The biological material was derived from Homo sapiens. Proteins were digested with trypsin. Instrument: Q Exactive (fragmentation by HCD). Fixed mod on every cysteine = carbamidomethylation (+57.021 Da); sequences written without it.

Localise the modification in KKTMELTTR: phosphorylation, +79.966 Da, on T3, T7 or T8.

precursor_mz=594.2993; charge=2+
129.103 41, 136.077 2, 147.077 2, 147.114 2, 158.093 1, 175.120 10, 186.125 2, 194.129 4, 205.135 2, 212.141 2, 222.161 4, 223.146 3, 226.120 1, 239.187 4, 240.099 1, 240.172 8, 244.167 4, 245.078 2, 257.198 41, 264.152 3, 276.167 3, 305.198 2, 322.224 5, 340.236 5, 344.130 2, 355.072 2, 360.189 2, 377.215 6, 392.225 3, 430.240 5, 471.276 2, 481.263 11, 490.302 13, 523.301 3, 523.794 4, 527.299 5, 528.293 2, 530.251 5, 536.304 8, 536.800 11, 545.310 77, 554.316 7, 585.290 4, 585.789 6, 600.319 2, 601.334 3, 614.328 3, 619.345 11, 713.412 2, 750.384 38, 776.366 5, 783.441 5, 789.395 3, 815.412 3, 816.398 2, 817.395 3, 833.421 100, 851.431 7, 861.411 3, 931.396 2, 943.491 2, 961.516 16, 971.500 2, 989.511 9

T3 fits y4+ at 490.302, y5+ at 619.345 and y6+ at 750.384; the alternative, T7, fails to. What is seen for y4+ at 490.302, y5+ at 619.345 and y6+ at 750.384 fits T3 and does not fit T8. It sits on T3: KKT[Phospho]MELTTR.

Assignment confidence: 99%
Fragment ions: 175.120: y1+; 276.167: y2+; 377.215: y3+; 490.302: y4+; 619.345: y5+; 750.384: y6+; 931.396: y7+; 530.251: y8++; 257.198: b2+; 158.093: y1-NH3+; 360.189: y3-NH3+; 601.334: y5-H2O+; 833.421: y7-H3PO4+; 961.516: y8-H3PO4+; 481.263: y8-H3PO4++; 239.187: b2-H2O+; 240.172: b2-NH3+; 340.236: b3-H3PO4+; 471.276: b4-H3PO4+; 600.319: b5-H3PO4+; 713.412: b6-H3PO4+; 545.310: prec-H3PO4++; 585.290: prec-H2O++; 585.789: prec-NH3++